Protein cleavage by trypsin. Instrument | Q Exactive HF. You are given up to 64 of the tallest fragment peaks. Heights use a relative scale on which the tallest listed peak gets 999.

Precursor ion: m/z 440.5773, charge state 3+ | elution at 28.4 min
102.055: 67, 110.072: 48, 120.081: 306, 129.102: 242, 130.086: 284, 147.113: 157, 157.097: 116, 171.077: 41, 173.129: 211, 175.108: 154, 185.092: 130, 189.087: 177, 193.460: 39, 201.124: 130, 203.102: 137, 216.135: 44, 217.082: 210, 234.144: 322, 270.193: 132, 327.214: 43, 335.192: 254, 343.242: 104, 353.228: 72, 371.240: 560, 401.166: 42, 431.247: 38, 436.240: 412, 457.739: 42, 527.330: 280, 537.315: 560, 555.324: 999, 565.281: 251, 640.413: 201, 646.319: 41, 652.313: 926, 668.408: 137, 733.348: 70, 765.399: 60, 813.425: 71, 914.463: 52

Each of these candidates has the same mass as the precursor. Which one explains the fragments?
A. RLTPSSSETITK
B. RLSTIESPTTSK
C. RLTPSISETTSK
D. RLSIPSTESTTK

C. The b and y ions that match come to 5 for A, 5 for B, 11 for C and 5 for D.

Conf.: 0.99
Ion assignments:
y1: 147.11
y2: 234.14
y3: 335.19
y4: 436.24
y5: 565.28
y6: 652.31
y7: 765.40
b2: 270.19
b3: 371.24
b5: 555.32
b6: 668.41
y1-H2O: 129.10
y1-NH3: 130.09
y2-H2O: 216.14
b3-H2O: 353.23
b5-H2O: 537.32
a3: 343.24
a5: 527.33
a6: 640.41
internal PS-CO: 157.10
internal TS-H2O: 171.08
internal SI-CO: 173.13
internal TT-CO: 175.11
internal PS: 185.09
internal TS: 189.09
internal SI: 201.12
internal TT: 203.10
internal SE: 217.08
Imm-E: 102.06